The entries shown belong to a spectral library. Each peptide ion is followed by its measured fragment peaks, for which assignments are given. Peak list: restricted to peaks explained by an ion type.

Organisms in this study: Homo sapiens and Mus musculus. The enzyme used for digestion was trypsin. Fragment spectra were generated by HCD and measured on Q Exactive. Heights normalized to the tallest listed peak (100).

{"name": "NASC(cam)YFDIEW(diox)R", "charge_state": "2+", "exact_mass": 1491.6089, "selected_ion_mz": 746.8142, "msms": [[120.081, 68, "immonium F"], [133.043, 16, "immonium C(cam)"], [136.076, 100, "immonium Y"], [158.093, 65, "a2"], [159.092, 17, "immonium W"], [169.061, 13, "b2-NH3"], [175.120, 39, "y1"], [186.088, 73, "b2"], [248.070, 28, "int SC(cam)"], [255.110, 19, "b3-H2O"], [273.119, 12, "b3"], [376.160, 11, "y2-NH3"], [393.189, 22, "y2"], [522.232, 30, "y3"], [635.315, 45, "y4"], [750.342, 57, "y5"], [897.410, 80, "y6"], [1060.471, 70, "y7"], [1220.504, 34, "y8"], [1307.536, 45, "y9"]]}
Match confidence: fairly confident

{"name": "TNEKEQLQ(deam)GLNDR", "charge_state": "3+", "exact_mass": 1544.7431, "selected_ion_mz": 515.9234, "msms": [[158.093, 3, "y1-NH3"], [159.077, 4, "int Q(deam)G-CO"], [175.119, 39, "y1"], [187.071, 5, "int Q(deam)G"], [188.103, 5, "a2"], [199.071, 7, "b2-NH3"], [216.098, 18, "b2"], [228.135, 3, "int LN"], [240.135, 23, "int EK-H2O"], [258.145, 6, "int EK"], [290.145, 14, "y2"], [345.141, 8, "b3"], [387.163, 6, "y3-NH3"], [399.704, 5, "y7-H2O^2"], [404.188, 23, "y3"], [456.213, 5, "b4-NH3"], [557.268, 3, "y5-NH3"], [574.295, 100, "y5"], [584.273, 9, "b5-H2O"], [601.313, 10, "y10^2"], [602.277, 8, "b5"], [656.824, 5, "y11-H2O^2"], [657.326, 5, "y11-NH3^2"], [665.834, 6, "y11^2"], [685.326, 23, "y6-H2O"], [686.315, 12, "b12^2"], [703.337, 53, "y6"], [712.335, 5, "b6-H2O"], [713.313, 12, "b6-NH3"], [714.332, 8, "y12-NH3^2"], [722.855, 5, "y12^2"], [730.336, 20, "b6"], [816.421, 15, "y7"], [843.419, 9, "b7"], [944.487, 8, "y8"], [1073.525, 7, "y9"]]}
Match confidence: confident